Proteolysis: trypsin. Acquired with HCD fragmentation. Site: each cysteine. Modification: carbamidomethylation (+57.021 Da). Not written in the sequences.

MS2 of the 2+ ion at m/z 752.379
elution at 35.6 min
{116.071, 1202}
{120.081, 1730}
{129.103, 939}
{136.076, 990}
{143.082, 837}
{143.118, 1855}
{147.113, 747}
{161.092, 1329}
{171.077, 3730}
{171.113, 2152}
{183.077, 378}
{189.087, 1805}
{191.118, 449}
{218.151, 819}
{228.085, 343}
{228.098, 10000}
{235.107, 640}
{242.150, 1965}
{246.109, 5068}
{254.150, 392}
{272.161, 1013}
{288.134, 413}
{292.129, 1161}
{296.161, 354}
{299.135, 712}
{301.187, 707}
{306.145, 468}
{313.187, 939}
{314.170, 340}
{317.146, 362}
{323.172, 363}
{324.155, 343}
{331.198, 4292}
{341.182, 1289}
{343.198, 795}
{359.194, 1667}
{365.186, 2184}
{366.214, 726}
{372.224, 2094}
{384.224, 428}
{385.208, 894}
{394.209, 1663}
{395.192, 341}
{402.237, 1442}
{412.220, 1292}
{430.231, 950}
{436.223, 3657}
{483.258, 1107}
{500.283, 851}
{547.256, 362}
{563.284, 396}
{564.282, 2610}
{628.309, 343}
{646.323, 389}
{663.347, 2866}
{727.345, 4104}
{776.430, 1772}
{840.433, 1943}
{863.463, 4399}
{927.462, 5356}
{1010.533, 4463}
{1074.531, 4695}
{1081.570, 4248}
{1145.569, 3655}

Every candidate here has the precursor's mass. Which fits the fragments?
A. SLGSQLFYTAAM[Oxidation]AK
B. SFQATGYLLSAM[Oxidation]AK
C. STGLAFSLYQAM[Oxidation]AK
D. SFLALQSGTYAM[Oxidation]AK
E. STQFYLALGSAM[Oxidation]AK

Option: C; peptide: STGLAFSLYQAM[Oxidation]AK.

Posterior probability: 99%
Interpreted peaks:
* 120.081 = F immonium
* 129.103 = y1-H2O
* 136.076 = Y immonium
* 143.118 = int. GL-CO
* 147.113 = y1
* 161.092 = a2
* 171.077 = b2-H2O
* 171.113 = int. GL
* 189.087 = b2
* 218.151 = y2
* 228.098 = b3-H2O
* 235.107 = int. FS
* 242.150 = int. GLA
* 246.109 = b3
* 254.150 = int. TGL-H2O
* 272.161 = int. TGL
* 288.134 = int. AFS-H2O
* 292.129 = int. YQ
* 301.187 = y3-CH4SO
* 306.145 = int. AFS
* 331.198 = a4
* 341.182 = b4-H2O
* 343.198 = int. TGLA
* 359.194 = b4
* 365.186 = y3
* 372.224 = y4-CH4SO
* 402.237 = a5
* 412.220 = b5-H2O
* 430.231 = b5
* 436.223 = y4
* 500.283 = y5-CH4SO
* 547.256 = y5-NH3
* 564.282 = y5
* 646.323 = b7-H2O
* 663.347 = y6-CH4SO
* 727.345 = y6
* 776.430 = y7-CH4SO
* 840.433 = y7
* 863.463 = y8-CH4SO
* 927.462 = y8
* 1010.533 = y9-CH4SO
* 1074.531 = y9
* 1081.570 = y10-CH4SO
* 1145.569 = y10